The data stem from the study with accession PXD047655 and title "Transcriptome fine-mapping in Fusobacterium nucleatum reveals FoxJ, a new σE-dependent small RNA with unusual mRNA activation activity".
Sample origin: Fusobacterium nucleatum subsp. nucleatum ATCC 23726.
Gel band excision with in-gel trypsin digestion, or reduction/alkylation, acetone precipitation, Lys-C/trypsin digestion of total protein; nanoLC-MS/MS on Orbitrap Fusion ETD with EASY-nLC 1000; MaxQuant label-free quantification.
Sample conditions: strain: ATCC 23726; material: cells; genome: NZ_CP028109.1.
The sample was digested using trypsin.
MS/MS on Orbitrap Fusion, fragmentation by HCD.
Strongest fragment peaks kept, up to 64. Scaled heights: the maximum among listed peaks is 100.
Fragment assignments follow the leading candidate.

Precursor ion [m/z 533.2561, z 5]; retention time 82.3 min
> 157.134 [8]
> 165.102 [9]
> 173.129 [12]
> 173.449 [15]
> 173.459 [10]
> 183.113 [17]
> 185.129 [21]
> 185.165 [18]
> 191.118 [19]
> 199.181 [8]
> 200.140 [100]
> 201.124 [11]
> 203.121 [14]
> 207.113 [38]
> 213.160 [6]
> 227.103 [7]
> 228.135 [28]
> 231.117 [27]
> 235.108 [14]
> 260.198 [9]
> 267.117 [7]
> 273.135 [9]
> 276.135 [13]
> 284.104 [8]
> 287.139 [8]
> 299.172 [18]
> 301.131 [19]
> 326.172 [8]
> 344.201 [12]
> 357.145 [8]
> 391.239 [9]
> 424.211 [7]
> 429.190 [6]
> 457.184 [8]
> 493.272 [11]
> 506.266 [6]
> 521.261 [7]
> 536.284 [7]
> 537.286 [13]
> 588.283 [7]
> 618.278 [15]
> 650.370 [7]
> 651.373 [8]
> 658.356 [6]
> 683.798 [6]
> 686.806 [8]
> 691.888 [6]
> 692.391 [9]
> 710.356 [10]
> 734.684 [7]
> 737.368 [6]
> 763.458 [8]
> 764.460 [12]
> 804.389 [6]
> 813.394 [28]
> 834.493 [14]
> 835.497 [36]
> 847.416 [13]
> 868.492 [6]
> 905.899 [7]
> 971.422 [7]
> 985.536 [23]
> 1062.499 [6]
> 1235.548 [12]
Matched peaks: 260.198: y2, 391.239: y3, 506.266: y4, 710.356: y6, 847.416: y7, 424.211: y7++, 1062.499: y9, 813.394: y14++, 588.283: y15+++, 228.135: b2, 737.368: b6, 804.389: y14-H2O++, 200.140: a2, 326.172: int. PEV, 429.190: int. QYH, 457.184: int. HGFD
Match: NIYAFQYHPEVTHSQHGFDMLK (strong)
Mods: none
Calculated mass: 2661.2434 Da
Cleavages seen: 10 of 21
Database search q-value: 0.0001
Source protein: GMP synthase [glutamine-hydrolyzing] (guaA, Q8RDR4)
Residues: 162-183
Taxon: Fusobacterium nucleatum
Measured neutral mass: 2661.244 Da
Order not fixed by the main ion series: N1-I2, Y3-Q6, P9-H13, S14-Q15, G17-F18, L21-K22